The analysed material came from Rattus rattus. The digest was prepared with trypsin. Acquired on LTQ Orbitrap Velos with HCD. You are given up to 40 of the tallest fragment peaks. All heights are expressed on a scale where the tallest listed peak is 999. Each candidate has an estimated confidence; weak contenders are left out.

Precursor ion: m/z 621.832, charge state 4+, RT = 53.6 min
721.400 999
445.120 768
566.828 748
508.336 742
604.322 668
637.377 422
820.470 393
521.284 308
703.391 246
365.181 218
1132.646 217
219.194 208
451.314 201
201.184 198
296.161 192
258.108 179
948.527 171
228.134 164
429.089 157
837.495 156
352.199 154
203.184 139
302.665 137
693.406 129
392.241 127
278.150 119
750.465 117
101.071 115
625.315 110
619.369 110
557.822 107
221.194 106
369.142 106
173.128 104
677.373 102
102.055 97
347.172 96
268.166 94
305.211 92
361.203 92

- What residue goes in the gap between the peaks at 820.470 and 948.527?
  They sit 128.057 apart, and that matches glutamine (Q) (residue mass 128.059).

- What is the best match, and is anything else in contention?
  [iTRAQ8plex]-SETVVQAEGM[Oxidation]PPTSLEGK[iTRAQ8plex] [99%]

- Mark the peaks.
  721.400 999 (b4)
445.120 768 (unknown)
566.828 748 (y8++)
508.336 742 (y2)
604.322 668 (b3-H2O)
637.377 422 (y3)
820.470 393 (b5)
521.284 308 (b2)
703.391 246 (b4-H2O)
365.181 218 (unknown)
1132.646 217 (y8)
219.194 208 (unknown)
451.314 201 (y1)
201.184 198 (unknown)
296.161 192 (int(PPT))
258.108 179 (int(AEG))
948.527 171 (b6)
228.134 164 (int(VQ))
429.089 157 (unknown)
837.495 156 (y5)
352.199 154 (unknown)
203.184 139 (unknown)
302.665 137 (unknown)
693.406 129 (a4)
392.241 127 (b1)
278.150 119 (int(PPT-H2O))
750.465 117 (y4)
101.071 115 (imm. Q)
625.315 110 (int(PPTSLE))
619.369 110 (y3-H2O)
557.822 107 (y8-H2O++)
221.194 106 (unknown)
369.142 106 (unknown)
173.128 104 (unknown)
677.373 102 (unknown)
102.055 97 (imm. E)
347.172 96 (unknown)
268.166 94 (unknown)
305.211 92 (whole tag)
361.203 92 (unknown)

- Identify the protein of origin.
  Crystallin beta-gamma domain containing 3 (Crybg3, M0RDY6, Rattus norvegicus), residues 1401 to 1418.

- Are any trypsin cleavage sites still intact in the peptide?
  Zero.

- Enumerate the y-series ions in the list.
  y1, y2, y3, y4, y5 and y8.